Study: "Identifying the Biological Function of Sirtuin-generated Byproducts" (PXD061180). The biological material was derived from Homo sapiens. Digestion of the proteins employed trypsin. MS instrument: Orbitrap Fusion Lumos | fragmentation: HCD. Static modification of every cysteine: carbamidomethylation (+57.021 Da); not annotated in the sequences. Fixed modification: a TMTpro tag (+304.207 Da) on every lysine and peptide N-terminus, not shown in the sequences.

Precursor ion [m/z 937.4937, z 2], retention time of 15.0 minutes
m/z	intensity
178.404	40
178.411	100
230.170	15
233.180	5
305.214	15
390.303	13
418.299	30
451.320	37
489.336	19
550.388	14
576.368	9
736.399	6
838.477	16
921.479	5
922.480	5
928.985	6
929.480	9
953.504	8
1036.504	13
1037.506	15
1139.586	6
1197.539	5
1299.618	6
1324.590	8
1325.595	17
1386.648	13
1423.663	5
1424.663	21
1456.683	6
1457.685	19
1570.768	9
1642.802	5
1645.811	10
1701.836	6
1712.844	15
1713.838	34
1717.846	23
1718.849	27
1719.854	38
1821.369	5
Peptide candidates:
#1 LASCGQDCQVK, 99%
Formula: C65[13C]14H134N18[15N]4O25S2 | Precursor mass error: +2.4 ppm | Share of listed intensity explained: 36% | Bond coverage: 8 of 10 | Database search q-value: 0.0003 | Taxon: Homo sapiens | Precursor neutral mass: 1872.973 Da | Residues the ladder does not order: G5-Q6, C8-Q9
Fragment annotation:
178.404	40	unknown
178.411	100	unknown
230.170	15	unknown
233.180	5	unknown
305.214	15	cleaved tag
390.303	13	a1
418.299	30	b1
451.320	37	y1
489.336	19	b2
550.388	14	y2
576.368	9	b3
736.399	6	b4
838.477	16	y4
921.479	5	b6
922.480	5	b6 isotope
928.985	6	parent-NH3^2+
929.480	9	parent-NH3^2+ isotope
953.504	8	y5
1036.504	13	b7
1037.506	15	b7 isotope
1139.586	6	unknown
1197.539	5	unknown
1299.618	6	unknown
1324.590	8	b9
1325.595	17	unknown
1386.648	13	unknown
1423.663	5	b10
1424.663	21	unknown
1456.683	6	y10
1457.685	19	unknown
1570.768	9	unknown
1642.802	5	unknown
1645.811	10	unknown
1701.836	6	unknown
1712.844	15	unknown
1713.838	34	unknown
1717.846	23	unknown
1718.849	27	unknown
1719.854	38	unknown
1821.369	5	unknown